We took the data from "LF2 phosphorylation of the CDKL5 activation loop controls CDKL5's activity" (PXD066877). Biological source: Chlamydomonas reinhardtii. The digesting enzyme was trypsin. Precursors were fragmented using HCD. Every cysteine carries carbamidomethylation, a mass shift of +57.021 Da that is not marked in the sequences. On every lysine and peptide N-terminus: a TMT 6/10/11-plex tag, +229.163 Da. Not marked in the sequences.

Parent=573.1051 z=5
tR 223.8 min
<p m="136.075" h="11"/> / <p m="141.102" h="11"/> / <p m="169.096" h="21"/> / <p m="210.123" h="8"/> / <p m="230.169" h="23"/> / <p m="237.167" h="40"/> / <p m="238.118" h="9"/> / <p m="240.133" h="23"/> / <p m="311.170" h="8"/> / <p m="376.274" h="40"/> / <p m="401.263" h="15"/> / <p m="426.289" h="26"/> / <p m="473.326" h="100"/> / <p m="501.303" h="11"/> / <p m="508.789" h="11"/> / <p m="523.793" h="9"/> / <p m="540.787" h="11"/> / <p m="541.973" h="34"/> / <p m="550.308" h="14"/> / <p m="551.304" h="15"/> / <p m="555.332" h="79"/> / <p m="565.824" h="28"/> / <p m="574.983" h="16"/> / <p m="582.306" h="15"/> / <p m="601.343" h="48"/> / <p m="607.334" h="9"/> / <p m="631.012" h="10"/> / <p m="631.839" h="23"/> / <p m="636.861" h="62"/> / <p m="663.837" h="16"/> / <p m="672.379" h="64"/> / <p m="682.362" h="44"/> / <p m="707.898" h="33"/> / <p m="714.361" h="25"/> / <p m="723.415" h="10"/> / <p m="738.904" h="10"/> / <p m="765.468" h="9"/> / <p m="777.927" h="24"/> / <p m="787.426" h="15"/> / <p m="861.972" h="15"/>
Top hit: KVDAEEAAAAAS(+79.97)PAPAAAEEPK, confident, 99%
Modifications: phosphorylation on S12; Chemical formula: C113[13C]12H205N27[15N]3O43P; Cleavages seen: 9 of 21; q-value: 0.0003; Species: Chlamydomonas reinhardtii; Neutral mass: 2860.489 Da; Residues the ladder does not order: K1-D3, A4-E5, A11-E20
Peaks accounted for: 376.274 y1, 473.326 y2, 237.167 y2++, 401.263 b3++, 501.303 b5++, 565.824 b6++, 601.343 b7++, 636.861 b8++, 672.379 b9++, 707.898 b10++, 777.927 b12-H3PO4++, 861.972 b14-H3PO4++, 141.102 int. PA-CO, 169.096 int. PA, 240.133 int. APA, 311.170 int. APAA, 230.169 whole tag